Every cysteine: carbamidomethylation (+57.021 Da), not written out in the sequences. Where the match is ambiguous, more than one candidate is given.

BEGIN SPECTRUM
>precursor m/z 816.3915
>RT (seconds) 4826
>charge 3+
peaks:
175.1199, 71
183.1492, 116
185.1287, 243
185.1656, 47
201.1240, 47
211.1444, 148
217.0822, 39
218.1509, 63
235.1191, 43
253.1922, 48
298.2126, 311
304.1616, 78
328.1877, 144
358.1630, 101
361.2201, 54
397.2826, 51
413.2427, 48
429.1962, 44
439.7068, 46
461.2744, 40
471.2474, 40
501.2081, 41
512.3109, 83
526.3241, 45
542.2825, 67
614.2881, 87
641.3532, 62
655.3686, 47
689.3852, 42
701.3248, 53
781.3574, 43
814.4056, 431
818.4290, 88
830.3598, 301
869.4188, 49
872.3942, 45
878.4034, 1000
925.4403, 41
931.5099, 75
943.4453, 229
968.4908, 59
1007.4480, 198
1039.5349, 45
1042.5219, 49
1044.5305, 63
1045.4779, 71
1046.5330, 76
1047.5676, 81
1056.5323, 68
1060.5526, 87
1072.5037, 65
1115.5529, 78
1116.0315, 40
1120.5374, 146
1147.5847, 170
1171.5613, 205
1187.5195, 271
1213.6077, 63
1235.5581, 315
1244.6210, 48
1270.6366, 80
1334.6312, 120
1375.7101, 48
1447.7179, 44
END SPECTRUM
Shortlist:
1. RNDDISELEDLSELEDLKDAK (90%)
Monoisotopic mass: 2446.1711 Da
Precursor mass error: -7.5 ppm
Share of listed intensity explained: 26%
Cleavages seen: 14 of 20
Protein's organism: Homo sapiens
Peak assignments: y2-17 at 201.1240; y2 at 218.1509; int. LED at 358.1630; y4 at 461.2744; int. LEDL at 471.2474; b4 at 501.2081; b5 at 614.2881; y6 at 689.3852; b6 at 701.3248; y7 at 818.4290; b7 at 830.3598; b8-18 at 925.4403; y8 at 931.5099; b8 at 943.4453; y9 at 1060.5526; b9 at 1072.5037; y10 at 1147.5847; b10 at 1187.5195; y12 at 1375.7101

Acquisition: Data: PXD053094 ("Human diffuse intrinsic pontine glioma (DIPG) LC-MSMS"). Sample organism: Homo sapiens. Sample details: material: anti-Flag immunoprecipitate from whole-cell lysate; extract: Flag affinity pull-down, SDS-PAGE gel bands. Protein digestion was performed with trypsin. Acquisition: HCD on Q Exactive HF.